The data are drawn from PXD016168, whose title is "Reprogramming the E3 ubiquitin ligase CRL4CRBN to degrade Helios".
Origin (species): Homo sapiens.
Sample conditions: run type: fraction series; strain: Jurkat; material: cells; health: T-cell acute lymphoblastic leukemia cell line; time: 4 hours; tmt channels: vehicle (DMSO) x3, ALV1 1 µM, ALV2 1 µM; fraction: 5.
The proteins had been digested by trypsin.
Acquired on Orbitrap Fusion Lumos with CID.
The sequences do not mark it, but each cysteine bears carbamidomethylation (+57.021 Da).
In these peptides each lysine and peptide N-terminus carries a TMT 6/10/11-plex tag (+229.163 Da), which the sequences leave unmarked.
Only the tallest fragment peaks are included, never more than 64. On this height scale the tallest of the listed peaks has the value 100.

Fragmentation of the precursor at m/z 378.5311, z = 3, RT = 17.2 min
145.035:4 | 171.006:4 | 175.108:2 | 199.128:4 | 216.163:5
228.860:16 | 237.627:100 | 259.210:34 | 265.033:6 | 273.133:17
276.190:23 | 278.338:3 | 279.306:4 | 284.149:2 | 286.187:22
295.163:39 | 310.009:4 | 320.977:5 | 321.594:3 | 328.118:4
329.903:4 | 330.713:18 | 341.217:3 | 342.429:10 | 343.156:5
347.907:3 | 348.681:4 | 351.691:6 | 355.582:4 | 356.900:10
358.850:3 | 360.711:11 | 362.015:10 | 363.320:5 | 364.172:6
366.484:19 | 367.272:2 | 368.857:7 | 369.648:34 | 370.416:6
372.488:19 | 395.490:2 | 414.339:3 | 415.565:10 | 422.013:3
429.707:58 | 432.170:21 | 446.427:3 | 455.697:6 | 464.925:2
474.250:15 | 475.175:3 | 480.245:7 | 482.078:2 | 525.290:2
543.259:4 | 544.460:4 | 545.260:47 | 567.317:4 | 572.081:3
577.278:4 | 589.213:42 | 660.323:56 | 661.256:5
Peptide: DEWEGLR
Posterior probability: 80%
Annotation: 660.32 is b(3), 474.25 is b(2)